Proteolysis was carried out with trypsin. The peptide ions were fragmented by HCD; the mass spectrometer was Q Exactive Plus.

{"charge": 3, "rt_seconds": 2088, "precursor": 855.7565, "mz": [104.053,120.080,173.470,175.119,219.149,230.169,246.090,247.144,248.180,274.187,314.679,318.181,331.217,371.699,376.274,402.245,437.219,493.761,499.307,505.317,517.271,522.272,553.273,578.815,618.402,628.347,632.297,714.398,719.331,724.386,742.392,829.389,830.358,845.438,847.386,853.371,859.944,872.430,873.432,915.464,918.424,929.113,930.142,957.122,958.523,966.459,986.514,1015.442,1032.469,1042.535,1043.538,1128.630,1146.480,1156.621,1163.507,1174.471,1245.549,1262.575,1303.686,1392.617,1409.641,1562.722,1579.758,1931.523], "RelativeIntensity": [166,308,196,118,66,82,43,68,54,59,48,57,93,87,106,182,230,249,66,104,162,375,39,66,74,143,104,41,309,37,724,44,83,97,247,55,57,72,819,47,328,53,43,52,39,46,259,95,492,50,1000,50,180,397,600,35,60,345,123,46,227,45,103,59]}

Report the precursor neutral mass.
Using (m/z − 1.00728) × 3, the mass is 2564.248 Da.

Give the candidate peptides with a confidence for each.
[TMT6plex]-TPAENMIGLFVMNAQSDDQVR, confident, 99%

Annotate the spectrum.
- imm. M, 104.053
- imm. F, 120.080
- y1, 175.119
- int(FV-CO), 219.149
- tag ion, 230.169
- int(NM), 246.090
- int(FV), 247.144
- y2, 274.187
- int(GLF), 318.181
- b1, 331.217
- y3, 402.245
- b3, 499.307
- y4, 517.271
- b4, 628.347
- y5, 632.297
- a5, 714.398
- y6, 719.331
- b5-H2O, 724.386
- b5, 742.392
- y7-NH3, 830.358
- a6, 845.438
- y7, 847.386
- b6, 873.432
- y8, 918.424
- a7, 958.523
- b7, 986.514
- y9-NH3, 1015.442
- y9, 1032.469
- b8, 1043.538
- a9, 1128.630
- y10-NH3, 1146.480
- b9, 1156.621
- y10, 1163.507
- y11-NH3, 1245.549
- y11, 1262.575
- b10, 1303.686
- y12-NH3, 1392.617
- y12, 1409.641
- y14-NH3, 1562.722
- y14, 1579.758

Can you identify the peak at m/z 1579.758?
That peak, m/z 1579.758, is y14: the last 14 residues (GLFVMNAQSDDQVR), charge 1+.